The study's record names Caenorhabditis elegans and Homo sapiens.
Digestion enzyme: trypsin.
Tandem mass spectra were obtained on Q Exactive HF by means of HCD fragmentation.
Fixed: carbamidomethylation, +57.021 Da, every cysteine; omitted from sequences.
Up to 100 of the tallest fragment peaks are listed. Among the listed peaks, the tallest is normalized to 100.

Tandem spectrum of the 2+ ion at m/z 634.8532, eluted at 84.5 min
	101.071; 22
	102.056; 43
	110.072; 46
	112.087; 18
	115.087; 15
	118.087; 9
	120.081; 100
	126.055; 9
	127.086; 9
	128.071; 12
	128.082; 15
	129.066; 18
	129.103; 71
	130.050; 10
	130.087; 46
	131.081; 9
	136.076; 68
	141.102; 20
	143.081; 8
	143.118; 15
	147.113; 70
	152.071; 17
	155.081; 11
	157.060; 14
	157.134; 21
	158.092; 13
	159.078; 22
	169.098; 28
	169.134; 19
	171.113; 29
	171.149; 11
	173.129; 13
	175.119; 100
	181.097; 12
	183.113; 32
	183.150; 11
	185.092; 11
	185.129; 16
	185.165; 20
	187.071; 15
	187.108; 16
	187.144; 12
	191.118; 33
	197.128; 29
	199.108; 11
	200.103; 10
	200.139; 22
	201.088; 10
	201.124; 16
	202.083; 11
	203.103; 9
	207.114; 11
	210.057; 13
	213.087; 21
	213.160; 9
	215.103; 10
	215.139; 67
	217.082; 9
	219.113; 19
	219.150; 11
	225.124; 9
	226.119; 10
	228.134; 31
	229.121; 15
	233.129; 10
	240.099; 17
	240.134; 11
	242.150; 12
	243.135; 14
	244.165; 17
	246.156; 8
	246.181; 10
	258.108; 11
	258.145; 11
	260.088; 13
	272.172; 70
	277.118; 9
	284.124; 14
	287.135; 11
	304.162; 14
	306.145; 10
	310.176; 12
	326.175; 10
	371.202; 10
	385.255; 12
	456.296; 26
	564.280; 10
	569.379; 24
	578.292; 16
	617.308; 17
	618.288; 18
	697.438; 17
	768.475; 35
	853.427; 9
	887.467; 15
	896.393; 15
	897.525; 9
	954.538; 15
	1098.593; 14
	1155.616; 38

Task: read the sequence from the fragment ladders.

Converting the precursor at m/z 634.8532 (2+) to neutral mass gives 1267.692 Da.

y ladder, read from the C-terminal end, beginning with water plus a proton (19.018):
y1 175.119: +156.101 = R
y2 272.172: +97.053 = P
y3 385.255: +113.083 = L/I
y4 456.296: +71.041 = A
y5 569.379: +113.083 = L/I
y6 697.438: +128.059 = Q
y7 768.475: +71.037 = A
y8 897.525: +129.050 = E
y9 954.538: +57.013 = G
y11 1098.593: +144.055 = perhaps G + S (order unknown)
y12 1155.616: +57.023 = G
How far from the last y ion to MH+? 113.08 = L/I

For the b series, read from the N-terminus and start from a proton (1.007):
b2 171.113: +170.106 = perhaps A + V, or G + L/I (order unknown)
b3 228.134: +57.021 = G

Across the two ladders, b 228.134 to the complement of y 954.538: 87.03 = S

We match the spectrum to IGGSGEAQLAIPR, calculated mass 1267.688 Da. Caveat: nothing in these steps tells L from I.

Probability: 0.99
What each peak is: 175.119 (y1) | 272.172 (y2) | 385.255 (y3) | 456.296 (y4) | 569.379 (y5) | 697.438 (y6) | 768.475 (y7) | 897.525 (y8) | 954.538 (y9) | 1098.593 (y11) | 1155.616 (y12) | 171.113 (b2) | 228.134 (b3) | 158.092 (y1-NH3) | 143.118 (a2) | 200.139 (a3) | 202.083 (internal-GGS) | 240.099 (internal-GEA-H2O) | 258.108 (internal-GEA) | 101.071 (immonium Q) | 102.056 (immonium E) | 112.087 (immonium R-NH3)